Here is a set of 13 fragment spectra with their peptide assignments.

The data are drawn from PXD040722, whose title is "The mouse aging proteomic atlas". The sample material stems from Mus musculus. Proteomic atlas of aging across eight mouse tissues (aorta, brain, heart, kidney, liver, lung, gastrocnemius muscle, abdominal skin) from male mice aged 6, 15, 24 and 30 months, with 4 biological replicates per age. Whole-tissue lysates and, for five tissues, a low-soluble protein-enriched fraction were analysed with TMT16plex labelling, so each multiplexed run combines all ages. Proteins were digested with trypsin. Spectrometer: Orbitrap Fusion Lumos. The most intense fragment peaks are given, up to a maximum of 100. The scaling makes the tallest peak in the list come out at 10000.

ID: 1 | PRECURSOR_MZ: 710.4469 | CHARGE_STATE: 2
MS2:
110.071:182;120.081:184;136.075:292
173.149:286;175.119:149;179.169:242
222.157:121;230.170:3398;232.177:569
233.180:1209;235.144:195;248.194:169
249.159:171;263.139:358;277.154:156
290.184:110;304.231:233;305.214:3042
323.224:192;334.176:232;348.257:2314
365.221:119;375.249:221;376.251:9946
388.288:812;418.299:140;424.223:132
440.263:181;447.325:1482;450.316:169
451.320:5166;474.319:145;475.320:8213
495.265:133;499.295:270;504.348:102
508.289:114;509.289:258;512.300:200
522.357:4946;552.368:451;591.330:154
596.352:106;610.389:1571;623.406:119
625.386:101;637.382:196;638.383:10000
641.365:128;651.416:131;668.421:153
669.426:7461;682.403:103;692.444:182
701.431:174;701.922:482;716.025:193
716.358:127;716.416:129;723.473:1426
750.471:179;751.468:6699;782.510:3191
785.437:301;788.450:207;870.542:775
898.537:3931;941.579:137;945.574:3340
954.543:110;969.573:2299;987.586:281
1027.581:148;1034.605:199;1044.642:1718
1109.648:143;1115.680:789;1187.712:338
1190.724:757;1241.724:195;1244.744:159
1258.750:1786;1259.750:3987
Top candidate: (tmtpro)-AVYIFAK(tmtpro)
Probability correct: 0.99
Alternatives: none in contention
Ions assigned:
y1: 451.32
y2: 522.36
y3: 669.43
y4: 782.51
y5: 945.57
y6: 1044.64
b1: 376.25
b2: 475.32
b3: 638.38
b4: 751.47
b5: 898.54
b6: 969.57
y2-H2O: 504.35
y3-H2O: 651.42
a1: 348.26
a2: 447.33
a3: 610.39
a4: 723.47
a5: 870.54
a6: 941.58
int. VY-CO: 235.14
int. YI-CO: 249.16
int. VY: 263.14
int. YI: 277.15
int. YIF: 424.22
immonium F: 120.08
immonium Y: 136.08
tag ion: 305.21

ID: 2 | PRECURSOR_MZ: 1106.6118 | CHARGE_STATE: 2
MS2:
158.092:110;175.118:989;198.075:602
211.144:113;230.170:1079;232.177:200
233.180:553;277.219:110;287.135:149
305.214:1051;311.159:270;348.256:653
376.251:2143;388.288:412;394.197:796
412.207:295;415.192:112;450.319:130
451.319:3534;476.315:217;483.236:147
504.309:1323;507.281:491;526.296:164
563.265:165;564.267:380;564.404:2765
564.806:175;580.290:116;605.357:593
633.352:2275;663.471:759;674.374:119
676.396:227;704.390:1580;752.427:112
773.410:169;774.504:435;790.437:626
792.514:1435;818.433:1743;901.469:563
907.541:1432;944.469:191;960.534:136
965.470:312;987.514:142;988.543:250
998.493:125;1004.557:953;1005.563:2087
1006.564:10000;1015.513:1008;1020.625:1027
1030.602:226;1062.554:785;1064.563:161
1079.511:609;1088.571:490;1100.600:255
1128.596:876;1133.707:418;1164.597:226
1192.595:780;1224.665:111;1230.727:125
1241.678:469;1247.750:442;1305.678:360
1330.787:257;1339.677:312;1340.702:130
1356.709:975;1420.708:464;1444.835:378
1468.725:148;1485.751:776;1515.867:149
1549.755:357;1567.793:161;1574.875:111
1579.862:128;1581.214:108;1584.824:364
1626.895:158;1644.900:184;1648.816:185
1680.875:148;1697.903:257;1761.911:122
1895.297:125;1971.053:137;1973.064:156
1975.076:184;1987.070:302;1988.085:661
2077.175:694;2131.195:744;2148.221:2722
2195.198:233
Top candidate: (tmtpro)-AQEANM(ox)NLLDEVLK(tmtpro)
Probability correct: 0.99
Alternatives: none in contention
Ions assigned:
y1: 451.32
y2: 564.40
y3: 663.47
y4: 792.51
y5: 907.54
y6: 1020.63
y7: 1133.71
y8: 1247.75
y11: 1579.86
y11++: 790.44
b1: 376.25
b2: 504.31
b3: 633.35
b4: 704.39
b5: 818.43
b6: 965.47
b7: 1079.51
b8: 1192.60
b9: 1305.68
b10: 1420.71
b11: 1549.76
b12: 1648.82
b13: 1761.91
y4-H2O: 774.50
y8-NH3: 1230.73
y9-CH4SO: 1330.79
y10-CH4SO: 1444.84
y11-CH4SO: 1515.87
b6-CH4SO: 901.47
b7-CH4SO: 1015.51
b8-CH4SO: 1128.60
b9-CH4SO: 1241.68
b10-CH4SO: 1356.71
b11-CH4SO: 1485.75
b12-CH4SO: 1584.82
b13-CH4SO: 1697.90
a1: 348.26
a2: 476.32
a3: 605.36
a4: 676.40
a8: 1164.60
tag ion: 305.21

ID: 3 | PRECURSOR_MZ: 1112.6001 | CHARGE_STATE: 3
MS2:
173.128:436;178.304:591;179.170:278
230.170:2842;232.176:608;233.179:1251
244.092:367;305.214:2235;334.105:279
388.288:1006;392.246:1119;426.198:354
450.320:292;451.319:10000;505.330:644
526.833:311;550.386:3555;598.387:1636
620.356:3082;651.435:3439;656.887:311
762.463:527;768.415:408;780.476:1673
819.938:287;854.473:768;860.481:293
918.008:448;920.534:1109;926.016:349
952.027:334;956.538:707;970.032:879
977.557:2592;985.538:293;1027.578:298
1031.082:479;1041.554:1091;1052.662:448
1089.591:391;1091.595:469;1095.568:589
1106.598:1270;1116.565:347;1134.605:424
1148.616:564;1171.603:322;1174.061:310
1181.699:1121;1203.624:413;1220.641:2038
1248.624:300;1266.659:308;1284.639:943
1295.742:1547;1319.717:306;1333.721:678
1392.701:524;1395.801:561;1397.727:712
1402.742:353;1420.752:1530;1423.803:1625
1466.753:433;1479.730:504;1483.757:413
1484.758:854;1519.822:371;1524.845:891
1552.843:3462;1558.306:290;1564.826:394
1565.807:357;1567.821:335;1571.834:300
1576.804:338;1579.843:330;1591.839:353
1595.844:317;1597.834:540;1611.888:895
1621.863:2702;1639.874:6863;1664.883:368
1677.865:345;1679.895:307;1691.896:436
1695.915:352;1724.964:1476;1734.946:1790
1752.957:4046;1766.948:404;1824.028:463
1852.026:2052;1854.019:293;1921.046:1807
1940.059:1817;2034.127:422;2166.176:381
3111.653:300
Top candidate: (tmtpro)-SLDK(tmtpro)ENQESLVSLNEGGM(ox)ETVK(tmtpro)
Probability correct: 0.99
Alternatives: none in contention
Ions assigned:
y1: 451.32
y2: 550.39
y3: 651.44
y4: 780.48
y7: 1041.55
y9: 1284.64
y10: 1397.73
y11: 1484.76
b1: 392.25
b2: 505.33
b3: 620.36
b4: 1052.66
b4++: 526.83
b5: 1181.70
b6: 1295.74
b7: 1423.80
b8: 1552.84
b9: 1639.87
b10: 1752.96
b11: 1852.03
b12++: 970.03
b14: 2166.18
y4-H2O: 762.46
y6-CH4SO: 920.53
y7-CH4SO: 977.56
y9-CH4SO: 1220.64
y10-CH4SO: 1333.72
y11-CH4SO: 1420.75
y11-H2O: 1466.75
y12-CH4SO: 1519.82
y12-H2O: 1565.81
y13-NH3: 1679.90
b8-NH3++: 768.42
b9-H2O: 1621.86
b10-H2O: 1734.95
b11-NH3++: 918.01
b12-H2O: 1921.05
b13-H2O: 2034.13
a7: 1395.80
a8: 1524.85
a9: 1611.89
a10: 1724.96
a11: 1824.03
precursor-H2O+++: 1106.60
int. EN: 244.09
int. GM(ox)E: 334.11
tag ion: 305.21

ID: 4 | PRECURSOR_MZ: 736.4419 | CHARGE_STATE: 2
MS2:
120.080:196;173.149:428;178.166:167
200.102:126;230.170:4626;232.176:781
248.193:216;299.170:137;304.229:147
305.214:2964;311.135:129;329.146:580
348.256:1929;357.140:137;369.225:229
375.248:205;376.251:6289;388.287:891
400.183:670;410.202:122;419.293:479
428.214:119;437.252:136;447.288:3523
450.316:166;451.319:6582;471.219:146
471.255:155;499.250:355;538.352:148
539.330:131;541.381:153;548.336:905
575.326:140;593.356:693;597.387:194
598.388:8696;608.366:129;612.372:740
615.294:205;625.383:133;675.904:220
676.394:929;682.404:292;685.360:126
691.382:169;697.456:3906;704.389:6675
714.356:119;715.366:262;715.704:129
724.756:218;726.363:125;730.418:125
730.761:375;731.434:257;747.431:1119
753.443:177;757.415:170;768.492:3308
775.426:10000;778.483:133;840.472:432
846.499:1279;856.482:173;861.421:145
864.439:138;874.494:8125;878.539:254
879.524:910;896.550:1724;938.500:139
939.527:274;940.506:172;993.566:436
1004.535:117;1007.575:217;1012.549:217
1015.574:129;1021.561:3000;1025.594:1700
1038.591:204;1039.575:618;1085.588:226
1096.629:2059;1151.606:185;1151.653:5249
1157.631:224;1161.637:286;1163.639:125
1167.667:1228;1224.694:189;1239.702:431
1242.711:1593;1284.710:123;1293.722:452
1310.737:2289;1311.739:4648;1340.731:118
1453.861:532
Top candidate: (tmtpro)-AAEQAVFK(tmtpro)
Probability correct: 0.99
Alternatives: none in contention
Ions assigned:
y1: 451.32
y2: 598.39
y3: 697.46
y4: 768.49
y5: 896.55
y6: 1025.59
y7: 1096.63
b1: 376.25
b2: 447.29
b4: 704.39
b5: 775.43
b6: 874.49
b7: 1021.56
y5-NH3: 879.52
y6-H2O: 1007.58
b5-H2O: 757.42
b6-H2O: 856.48
b7-NH3: 1004.54
a1: 348.26
a2: 419.29
a3: 548.34
a4: 676.39
a5: 747.43
a6: 846.50
a7: 993.57
int. QA: 200.10
int. QAV: 299.17
int. AEQ-H2O: 311.14
int. AEQ: 329.15
int. AEQA: 400.18
int. EQAV: 428.21
immonium F: 120.08
tag ion: 305.21

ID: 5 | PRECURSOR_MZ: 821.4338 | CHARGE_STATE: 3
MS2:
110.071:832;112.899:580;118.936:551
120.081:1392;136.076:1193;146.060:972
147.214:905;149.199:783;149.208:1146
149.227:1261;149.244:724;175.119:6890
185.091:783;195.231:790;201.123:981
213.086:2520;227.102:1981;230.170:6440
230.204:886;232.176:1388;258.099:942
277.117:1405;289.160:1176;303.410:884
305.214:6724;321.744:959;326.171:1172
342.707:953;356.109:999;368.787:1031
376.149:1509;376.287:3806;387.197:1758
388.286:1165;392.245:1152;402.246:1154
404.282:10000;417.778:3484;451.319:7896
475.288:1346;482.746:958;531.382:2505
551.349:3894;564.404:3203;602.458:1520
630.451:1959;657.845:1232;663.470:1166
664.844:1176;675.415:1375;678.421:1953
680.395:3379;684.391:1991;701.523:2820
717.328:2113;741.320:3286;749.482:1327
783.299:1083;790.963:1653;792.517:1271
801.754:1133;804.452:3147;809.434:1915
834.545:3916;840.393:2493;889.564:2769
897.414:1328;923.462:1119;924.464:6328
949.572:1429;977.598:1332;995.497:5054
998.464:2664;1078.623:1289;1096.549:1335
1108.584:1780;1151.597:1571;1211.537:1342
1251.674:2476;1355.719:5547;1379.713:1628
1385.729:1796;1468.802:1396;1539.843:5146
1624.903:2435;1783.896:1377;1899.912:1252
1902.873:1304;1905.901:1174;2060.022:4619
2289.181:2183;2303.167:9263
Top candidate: [+304.2071]-C[+45.9877]DTAVGTPDYISPEVLK[+304.2071]
Probability correct: 0.90
Alternatives: none in contention
Ions assigned:
y1: 451.32
y2: 564.40
y3: 663.47
y4: 792.52
y5: 889.56
y9++: 684.39
b4: 741.32
b5: 840.39
b6: 897.41
b7: 998.46
immonium Y: 136.08
tag ion: 305.21

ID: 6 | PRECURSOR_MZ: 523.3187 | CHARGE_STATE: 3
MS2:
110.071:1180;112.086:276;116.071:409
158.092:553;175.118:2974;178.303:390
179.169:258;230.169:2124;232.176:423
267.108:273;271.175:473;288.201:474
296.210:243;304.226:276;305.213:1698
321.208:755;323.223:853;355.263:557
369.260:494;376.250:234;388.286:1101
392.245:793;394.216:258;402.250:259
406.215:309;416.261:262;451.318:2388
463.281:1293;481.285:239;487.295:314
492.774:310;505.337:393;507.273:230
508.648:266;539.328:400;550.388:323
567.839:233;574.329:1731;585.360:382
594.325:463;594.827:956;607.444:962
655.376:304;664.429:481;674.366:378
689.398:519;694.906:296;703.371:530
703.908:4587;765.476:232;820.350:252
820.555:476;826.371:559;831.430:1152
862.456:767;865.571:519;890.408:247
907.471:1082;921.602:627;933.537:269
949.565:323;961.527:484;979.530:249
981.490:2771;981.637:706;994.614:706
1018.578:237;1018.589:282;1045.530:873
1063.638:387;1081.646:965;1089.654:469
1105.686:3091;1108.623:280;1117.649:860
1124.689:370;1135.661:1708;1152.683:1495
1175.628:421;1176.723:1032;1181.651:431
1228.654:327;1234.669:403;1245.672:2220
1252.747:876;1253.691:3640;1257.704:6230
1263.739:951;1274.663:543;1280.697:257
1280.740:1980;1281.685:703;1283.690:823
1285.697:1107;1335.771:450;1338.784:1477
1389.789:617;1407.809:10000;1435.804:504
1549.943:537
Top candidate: (tmtpro)-K(tmtpro)QESAQLR
Probability correct: 0.99
Alternatives: none in contention
Ions assigned:
y1: 175.12
y2: 288.20
y3: 416.26
y4: 487.30
y5: 574.33
y6: 703.37
y7: 831.43
b1++: 369.26
b2: 865.57
b3: 994.61
b4: 1081.65
b5: 1152.68
b6: 1280.74
y1-NH3: 158.09
y2-NH3: 271.18
b4-H2O: 1063.64
b5-NH3: 1135.66
b5-H2O++: 567.84
a5: 1124.69
a6: 1252.75
immonium R-NH3: 112.09
tag ion: 305.21

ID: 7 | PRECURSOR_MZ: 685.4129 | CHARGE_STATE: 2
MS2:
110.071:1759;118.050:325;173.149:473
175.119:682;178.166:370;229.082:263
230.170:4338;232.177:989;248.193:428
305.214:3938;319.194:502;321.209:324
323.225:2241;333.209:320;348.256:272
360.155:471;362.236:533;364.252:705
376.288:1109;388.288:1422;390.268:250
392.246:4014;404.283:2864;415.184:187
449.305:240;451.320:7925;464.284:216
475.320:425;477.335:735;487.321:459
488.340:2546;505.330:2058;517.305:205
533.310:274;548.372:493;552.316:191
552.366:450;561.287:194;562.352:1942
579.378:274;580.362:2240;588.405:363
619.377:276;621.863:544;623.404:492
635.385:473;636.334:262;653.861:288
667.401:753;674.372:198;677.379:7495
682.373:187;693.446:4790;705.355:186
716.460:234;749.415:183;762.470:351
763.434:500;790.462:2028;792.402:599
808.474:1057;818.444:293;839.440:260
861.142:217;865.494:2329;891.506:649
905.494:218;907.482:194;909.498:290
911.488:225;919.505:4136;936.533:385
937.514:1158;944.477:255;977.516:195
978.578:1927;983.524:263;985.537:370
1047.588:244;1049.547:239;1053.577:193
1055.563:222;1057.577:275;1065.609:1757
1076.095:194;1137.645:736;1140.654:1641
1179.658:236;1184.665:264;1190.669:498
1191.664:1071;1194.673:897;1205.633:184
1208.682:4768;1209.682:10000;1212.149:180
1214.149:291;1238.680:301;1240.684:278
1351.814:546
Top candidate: (tmtpro)-SLGDLEK(tmtpro)
Probability correct: 0.99
Alternatives: none in contention
Ions assigned:
y1: 451.32
y2: 580.36
y3: 693.45
y4: 808.47
y5: 865.49
y6: 978.58
b1: 392.25
b2: 505.33
b3: 562.35
b4: 677.38
b5: 790.46
b6: 919.51
b2-H2O: 487.32
a1: 364.25
a2: 477.34
a5: 762.47
a6: 891.51
int. GDLE: 415.18
tag ion: 305.21

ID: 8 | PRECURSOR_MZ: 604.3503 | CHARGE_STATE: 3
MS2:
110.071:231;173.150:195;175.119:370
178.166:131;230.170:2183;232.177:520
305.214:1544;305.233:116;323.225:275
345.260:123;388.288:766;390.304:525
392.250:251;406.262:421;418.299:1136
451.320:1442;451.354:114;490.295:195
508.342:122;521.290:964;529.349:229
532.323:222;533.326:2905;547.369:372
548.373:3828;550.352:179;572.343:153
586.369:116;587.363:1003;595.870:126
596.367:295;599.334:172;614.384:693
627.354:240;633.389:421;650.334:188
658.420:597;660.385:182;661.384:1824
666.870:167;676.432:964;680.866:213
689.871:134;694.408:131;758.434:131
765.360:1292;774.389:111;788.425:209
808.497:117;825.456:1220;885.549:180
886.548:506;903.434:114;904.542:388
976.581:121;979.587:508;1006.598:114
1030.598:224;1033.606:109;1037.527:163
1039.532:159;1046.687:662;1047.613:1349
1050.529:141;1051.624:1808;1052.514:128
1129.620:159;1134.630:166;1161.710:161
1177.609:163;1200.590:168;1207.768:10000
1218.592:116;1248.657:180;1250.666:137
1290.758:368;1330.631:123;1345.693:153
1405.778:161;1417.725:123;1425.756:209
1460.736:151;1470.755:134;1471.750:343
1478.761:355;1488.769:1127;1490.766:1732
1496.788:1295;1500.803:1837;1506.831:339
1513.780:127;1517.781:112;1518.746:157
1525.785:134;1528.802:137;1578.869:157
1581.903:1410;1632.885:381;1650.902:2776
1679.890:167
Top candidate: (tmtpro)-TDEDK(tmtpro)YK(tmtpro)
Probability correct: 0.90
Alternatives: none in contention
Ions assigned:
y1: 451.32
y2: 614.38
y3: 1046.69
y4: 1161.71
y5: 1290.76
y6: 1405.78
b1: 406.26
b2: 521.29
b3: 650.33
b4: 765.36
b5++: 599.33
b6++: 680.87
tag ion: 305.21

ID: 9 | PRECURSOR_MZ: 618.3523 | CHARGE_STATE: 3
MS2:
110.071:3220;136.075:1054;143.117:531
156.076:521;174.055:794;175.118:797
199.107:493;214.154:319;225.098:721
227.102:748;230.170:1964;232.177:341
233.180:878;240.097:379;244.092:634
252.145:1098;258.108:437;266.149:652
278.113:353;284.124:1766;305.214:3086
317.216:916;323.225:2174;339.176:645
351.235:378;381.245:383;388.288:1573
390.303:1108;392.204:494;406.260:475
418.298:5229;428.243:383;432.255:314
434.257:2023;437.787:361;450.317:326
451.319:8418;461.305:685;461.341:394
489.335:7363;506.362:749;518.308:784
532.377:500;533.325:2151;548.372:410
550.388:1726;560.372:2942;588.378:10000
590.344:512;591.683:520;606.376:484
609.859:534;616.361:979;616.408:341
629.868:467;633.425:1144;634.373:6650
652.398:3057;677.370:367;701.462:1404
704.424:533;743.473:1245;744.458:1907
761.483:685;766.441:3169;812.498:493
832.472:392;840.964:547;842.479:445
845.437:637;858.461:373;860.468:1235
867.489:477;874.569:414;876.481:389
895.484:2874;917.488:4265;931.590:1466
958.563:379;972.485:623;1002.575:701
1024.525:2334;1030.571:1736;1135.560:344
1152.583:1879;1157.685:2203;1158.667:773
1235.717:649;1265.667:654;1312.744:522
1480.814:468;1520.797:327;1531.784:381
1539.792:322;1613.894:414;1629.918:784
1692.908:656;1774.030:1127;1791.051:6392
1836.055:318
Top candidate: (tmtpro)-LAYNEEQIHK(tmtpro)
Probability correct: 0.99
Alternatives: none in contention
Ions assigned:
y1: 451.32
y2: 588.38
y3: 701.46
y3++: 351.24
y5: 958.56
b1: 418.30
b2: 489.34
b3: 652.40
b4: 766.44
b5: 895.48
b6: 1024.53
b7: 1152.58
b8: 1265.67
y4-NH3: 812.50
b7-NH3: 1135.56
a1: 390.30
a2: 461.34
a5: 867.49
immonium H: 110.07
immonium Y: 136.08
tag ion: 305.21

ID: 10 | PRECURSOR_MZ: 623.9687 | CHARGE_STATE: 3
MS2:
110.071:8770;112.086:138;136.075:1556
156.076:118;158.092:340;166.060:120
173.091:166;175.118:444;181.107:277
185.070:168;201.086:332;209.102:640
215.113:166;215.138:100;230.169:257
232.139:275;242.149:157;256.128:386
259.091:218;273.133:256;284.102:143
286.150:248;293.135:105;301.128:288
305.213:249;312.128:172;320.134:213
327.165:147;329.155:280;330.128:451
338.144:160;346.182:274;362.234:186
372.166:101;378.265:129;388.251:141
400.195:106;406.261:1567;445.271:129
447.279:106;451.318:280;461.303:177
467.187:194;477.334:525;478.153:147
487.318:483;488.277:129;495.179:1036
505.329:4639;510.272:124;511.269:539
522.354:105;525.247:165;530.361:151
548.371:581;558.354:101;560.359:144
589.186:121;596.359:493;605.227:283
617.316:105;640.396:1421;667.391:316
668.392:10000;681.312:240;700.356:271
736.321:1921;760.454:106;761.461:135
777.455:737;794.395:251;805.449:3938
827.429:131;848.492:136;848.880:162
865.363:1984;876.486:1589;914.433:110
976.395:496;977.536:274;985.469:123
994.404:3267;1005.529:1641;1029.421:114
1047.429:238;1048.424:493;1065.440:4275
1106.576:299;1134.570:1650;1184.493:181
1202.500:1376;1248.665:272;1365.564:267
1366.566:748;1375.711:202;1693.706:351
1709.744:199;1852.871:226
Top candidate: [+304.2071]-TVYHAEEIQC[+45.9877]NGR
Probability correct: 0.90
Alternatives: none in contention
Ions assigned:
y1: 175.12
y2: 232.14
y3: 346.18
y4: 495.18
y6: 736.32
y7: 865.36
y8: 994.40
y9: 1065.44
y10: 1202.50
y11: 1365.56
b1: 406.26
b2: 505.33
b3: 668.39
b4: 805.45
b5: 876.49
b6: 1005.53
b7: 1134.57
b9: 1375.71
y1-NH3: 158.09
y2-NH3: 215.11
y3-NH3: 329.16
y4-NH3: 478.15
y8-H2O: 976.40
y9-H2O: 1047.43
y9-NH3: 1048.42
y10-H2O: 1184.49
b2-H2O: 487.32
a1: 378.27
a2: 477.33
a3: 640.40
a4: 777.46
a5: 848.49
a6: 977.54
a7: 1106.58
int. AE-CO: 173.09
int. HA-CO: 181.11
int. AE: 201.09
int. HA: 209.10
int. IQ: 242.15
int. EE: 259.09
int. YH-CO: 273.13
int. YH: 301.13
int. HAE-H2O: 320.13
int. AEE: 330.13
int. HAE: 338.14
int. YHA: 372.17
int. VYH: 400.20
int. HAEE: 467.19
immonium H: 110.07
immonium R-NH3: 112.09
immonium Y: 136.08
tag ion: 305.21

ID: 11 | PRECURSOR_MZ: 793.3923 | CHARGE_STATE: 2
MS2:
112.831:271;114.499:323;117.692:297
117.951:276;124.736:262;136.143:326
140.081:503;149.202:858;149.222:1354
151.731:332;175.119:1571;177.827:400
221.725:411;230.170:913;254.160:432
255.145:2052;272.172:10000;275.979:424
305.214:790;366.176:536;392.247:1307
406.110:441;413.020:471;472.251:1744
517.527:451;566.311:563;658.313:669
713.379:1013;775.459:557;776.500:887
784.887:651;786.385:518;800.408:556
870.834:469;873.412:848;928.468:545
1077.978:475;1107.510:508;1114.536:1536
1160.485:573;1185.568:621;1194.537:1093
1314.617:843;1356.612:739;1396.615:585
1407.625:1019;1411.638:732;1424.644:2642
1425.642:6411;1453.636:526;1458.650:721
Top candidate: (tmtpro)-SSSFSQGEAEPR
Probability correct: 0.99
Alternatives: none in contention
Ions assigned:
y1: 175.12
y2: 272.17
y4: 472.25
y6: 658.31
y7: 786.39
y8: 873.41
y10: 1107.51
y11: 1194.54
b1: 392.25
b3: 566.31
b4: 713.38
b5: 800.41
b6: 928.47
b8: 1114.54
b9: 1185.57
b10: 1314.62
y2-H2O: 254.16
y2-NH3: 255.15
precursor-NH3++: 784.89
tag ion: 305.21

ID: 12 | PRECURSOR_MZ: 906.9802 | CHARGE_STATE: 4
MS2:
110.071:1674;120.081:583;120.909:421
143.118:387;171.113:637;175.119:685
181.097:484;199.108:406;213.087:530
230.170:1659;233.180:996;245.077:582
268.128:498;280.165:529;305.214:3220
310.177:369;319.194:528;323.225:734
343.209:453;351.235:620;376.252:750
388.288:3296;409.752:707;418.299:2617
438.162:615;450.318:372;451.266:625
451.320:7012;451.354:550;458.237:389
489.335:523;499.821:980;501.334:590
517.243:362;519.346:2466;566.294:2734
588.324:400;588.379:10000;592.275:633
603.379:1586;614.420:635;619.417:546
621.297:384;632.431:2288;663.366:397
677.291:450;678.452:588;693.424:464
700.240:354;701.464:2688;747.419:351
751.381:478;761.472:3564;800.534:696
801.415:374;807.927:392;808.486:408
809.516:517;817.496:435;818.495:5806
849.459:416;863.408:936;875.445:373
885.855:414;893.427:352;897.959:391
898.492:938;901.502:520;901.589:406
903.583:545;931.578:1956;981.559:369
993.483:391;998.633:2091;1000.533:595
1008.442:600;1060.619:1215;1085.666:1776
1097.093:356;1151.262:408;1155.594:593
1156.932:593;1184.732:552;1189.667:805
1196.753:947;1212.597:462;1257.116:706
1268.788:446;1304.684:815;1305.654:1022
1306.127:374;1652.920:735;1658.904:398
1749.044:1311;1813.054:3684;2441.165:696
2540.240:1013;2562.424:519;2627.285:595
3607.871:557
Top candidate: (tmtpro)-LTLEGLEEDEDDDDDK(tmtpro)VSPTVLHK(tmtpro)
Probability correct: 0.99
Alternatives: none in contention
Ions assigned:
y1: 451.32
y2: 588.38
y3: 701.46
y3++: 351.24
y4: 800.53
y6: 998.63
y6++: 499.82
y7: 1085.67
y8: 1184.73
y12++: 981.56
b1: 418.30
b2: 519.35
b3: 632.43
b4: 761.47
b5: 818.50
b6: 931.58
b7: 1060.62
b8: 1189.67
b9: 1304.68
b16: 2441.17
b17: 2540.24
b18: 2627.29
b2-H2O: 501.33
b3-H2O: 614.42
a6: 903.58
int. GL-CO: 143.12
int. GL: 171.11
int. PT-H2O: 181.10
int. PT: 199.11
int. ED: 245.08
int. TVLH: 451.27
int. DDK(tmtpro): 663.37
immonium H: 110.07
tag ion: 305.21

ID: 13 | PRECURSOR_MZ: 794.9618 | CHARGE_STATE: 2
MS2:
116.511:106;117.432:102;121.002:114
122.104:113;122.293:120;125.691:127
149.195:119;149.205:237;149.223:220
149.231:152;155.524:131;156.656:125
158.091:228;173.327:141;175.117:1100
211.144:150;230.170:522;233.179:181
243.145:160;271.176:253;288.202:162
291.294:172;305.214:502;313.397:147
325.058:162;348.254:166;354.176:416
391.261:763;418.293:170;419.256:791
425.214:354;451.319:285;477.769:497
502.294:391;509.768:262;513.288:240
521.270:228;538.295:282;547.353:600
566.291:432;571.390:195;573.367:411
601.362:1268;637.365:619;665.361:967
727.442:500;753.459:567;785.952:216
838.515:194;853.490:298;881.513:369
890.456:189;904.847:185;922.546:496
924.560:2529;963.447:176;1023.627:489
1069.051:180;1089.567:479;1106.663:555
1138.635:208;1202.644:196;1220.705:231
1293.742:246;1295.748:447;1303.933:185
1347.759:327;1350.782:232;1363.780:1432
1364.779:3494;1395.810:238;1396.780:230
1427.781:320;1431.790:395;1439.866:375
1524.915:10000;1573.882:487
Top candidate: (tmtpro)-NM(ox)VPQQALVIR
Probability correct: 0.99
Alternatives: none in contention
Ions assigned:
y1: 175.12
y2: 288.20
y5: 571.39
y8: 924.56
y9: 1023.63
b1: 419.26
b2: 566.29
b3: 665.36
b7: 1089.57
b8: 1202.64
y1-NH3: 158.09
y2-NH3: 271.18
y10-CH4SO: 1106.66
b2-CH4SO: 502.29
b3-CH4SO: 601.36
b10-H2O: 1396.78
a1: 391.26
a2: 538.30
a3: 637.37
precursor-H2O++: 785.95
int. PQQ: 354.18
int. PQQA: 425.21
tag ion: 305.21